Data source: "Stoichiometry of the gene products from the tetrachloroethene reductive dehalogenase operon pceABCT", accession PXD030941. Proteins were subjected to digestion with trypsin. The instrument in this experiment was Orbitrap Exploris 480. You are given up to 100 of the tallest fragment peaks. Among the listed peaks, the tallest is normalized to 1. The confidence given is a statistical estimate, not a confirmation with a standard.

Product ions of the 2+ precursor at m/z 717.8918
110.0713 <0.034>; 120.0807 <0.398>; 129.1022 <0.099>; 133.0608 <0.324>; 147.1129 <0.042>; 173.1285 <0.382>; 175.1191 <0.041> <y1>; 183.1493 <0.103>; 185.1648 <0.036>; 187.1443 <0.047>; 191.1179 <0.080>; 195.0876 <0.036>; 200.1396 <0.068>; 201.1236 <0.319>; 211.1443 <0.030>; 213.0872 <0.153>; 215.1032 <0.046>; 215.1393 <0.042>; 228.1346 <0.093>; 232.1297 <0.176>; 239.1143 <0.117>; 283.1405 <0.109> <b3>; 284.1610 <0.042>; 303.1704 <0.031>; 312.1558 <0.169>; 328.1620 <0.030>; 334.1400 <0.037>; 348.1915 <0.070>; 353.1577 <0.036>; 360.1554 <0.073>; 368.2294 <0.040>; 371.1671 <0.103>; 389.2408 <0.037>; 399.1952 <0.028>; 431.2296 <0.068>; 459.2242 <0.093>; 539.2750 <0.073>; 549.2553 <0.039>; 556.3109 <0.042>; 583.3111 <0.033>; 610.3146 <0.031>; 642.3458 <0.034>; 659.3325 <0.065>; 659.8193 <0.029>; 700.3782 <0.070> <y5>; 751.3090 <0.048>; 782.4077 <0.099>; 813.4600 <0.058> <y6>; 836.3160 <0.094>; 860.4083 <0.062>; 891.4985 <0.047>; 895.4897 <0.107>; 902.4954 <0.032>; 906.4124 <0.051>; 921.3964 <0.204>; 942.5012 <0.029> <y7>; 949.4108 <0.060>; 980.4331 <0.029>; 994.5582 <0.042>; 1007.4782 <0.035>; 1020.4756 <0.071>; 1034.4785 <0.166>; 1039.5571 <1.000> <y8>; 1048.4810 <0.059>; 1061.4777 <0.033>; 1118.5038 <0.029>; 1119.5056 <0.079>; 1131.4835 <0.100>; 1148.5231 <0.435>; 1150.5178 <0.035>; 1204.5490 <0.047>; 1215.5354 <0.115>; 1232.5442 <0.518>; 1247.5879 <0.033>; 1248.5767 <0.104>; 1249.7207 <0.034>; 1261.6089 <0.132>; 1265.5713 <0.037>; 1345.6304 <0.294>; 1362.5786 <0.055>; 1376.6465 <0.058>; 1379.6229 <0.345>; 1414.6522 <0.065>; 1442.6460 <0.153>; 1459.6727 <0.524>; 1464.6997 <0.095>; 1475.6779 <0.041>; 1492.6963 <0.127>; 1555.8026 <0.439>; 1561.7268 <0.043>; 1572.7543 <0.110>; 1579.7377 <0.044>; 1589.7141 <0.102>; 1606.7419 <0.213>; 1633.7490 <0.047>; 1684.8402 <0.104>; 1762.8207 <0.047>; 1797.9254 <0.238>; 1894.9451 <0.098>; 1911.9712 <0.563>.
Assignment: ANPIPEIWPIER, uncertain
Neutral mass: 1433.769 Da